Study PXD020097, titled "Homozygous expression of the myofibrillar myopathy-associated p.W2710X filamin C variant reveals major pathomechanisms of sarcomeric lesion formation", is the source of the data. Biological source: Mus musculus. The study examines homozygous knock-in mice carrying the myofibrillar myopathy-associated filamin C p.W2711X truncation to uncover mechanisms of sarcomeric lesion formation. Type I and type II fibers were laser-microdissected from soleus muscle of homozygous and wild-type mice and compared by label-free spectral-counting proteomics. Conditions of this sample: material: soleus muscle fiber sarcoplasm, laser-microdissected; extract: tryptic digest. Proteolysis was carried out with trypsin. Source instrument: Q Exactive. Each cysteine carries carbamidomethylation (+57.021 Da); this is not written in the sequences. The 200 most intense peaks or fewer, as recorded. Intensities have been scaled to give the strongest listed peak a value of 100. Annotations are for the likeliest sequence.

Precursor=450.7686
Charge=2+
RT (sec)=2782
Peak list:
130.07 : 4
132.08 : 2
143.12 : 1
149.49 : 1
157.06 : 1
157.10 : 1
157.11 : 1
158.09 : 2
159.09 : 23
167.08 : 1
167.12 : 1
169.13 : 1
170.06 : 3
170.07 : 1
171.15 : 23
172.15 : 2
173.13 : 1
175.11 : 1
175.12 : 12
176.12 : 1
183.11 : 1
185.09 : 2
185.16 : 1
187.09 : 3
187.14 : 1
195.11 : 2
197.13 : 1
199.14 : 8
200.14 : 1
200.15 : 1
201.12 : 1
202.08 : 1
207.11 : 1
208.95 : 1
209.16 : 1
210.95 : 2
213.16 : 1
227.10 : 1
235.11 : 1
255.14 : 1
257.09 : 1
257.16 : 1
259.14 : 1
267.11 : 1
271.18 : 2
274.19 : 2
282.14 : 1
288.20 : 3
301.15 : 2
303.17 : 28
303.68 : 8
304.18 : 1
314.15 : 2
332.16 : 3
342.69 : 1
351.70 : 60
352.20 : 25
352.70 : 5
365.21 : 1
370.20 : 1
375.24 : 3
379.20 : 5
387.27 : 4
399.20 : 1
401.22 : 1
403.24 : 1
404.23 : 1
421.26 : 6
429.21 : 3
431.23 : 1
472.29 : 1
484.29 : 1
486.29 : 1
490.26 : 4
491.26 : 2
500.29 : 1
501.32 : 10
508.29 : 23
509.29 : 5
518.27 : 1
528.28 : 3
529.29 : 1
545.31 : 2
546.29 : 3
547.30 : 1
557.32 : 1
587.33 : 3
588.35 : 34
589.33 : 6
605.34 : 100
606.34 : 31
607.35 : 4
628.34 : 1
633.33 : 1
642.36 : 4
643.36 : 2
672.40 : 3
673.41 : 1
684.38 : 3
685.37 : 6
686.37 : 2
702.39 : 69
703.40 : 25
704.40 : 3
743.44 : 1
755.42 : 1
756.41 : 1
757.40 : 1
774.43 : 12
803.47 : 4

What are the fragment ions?
- 175.12: y1+ +R
- 274.19: y2+ +V
- 421.26: y3+ +F
- 508.29: y4+ +S
- 605.34: y5+ +P
- 303.17: y5++
- 702.39: y6+ +P
- 351.70: y6++
- 199.14: b2+ +VV
- 157.11: y1-H2O+
- 158.09: y1-NH3+
- 257.16: y2-NH3+
- 404.23: y3-NH3+
- 587.33: y5-H2O+
- 684.38: y6-H2O+
- 685.37: y6-NH3+
- 342.69: y6-H2O++
- 375.24: b4-H2O+
- 171.15: a2+
- 157.10: internal-PS-CO
- 167.08: internal-PS-H2O
- 167.12: internal-PP-CO
- 169.13: internal-VP-CO
- 185.09: internal-PS
- 195.11: internal-PP
- 197.13: internal-VP
- 207.11: internal-SF-CO
- 235.11: internal-SF
- 282.14: internal-PPS
- 314.15: internal-PSF-H2O
- 332.16: internal-PSF
- 429.21: internal-PPSF
- 431.23: internal-PSFV
- 528.28: internal-PPSFV
- 172.15: a2+ 13C
- 176.12: y1+ 13C
- 200.15: b2+ 13C
- 303.68: y5++ 13C
- 304.18: y5++ 13C2
- 352.20: y6++ 13C
- 352.70: y6++ 13C2
- 509.29: y4+ 13C
- 529.29: internal-PPSFV 13C
- 606.34: y5+ 13C
- 607.35: y5+ 13C2
- 686.37: y6-NH3+ 13C
- 703.40: y6+ 13C
- 704.40: y6+ 13C2

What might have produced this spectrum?
VVPPSFVR
Conf.: very high

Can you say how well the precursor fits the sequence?
Error -0.3 ppm vs. calculated m/z 450.7687.

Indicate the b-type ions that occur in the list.
b2.

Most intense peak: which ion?
Ion: y5+. m/z: 605.34. Corresponds to the last 5 residues (PSFVR), charge 1+.

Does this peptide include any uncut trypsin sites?
No, none.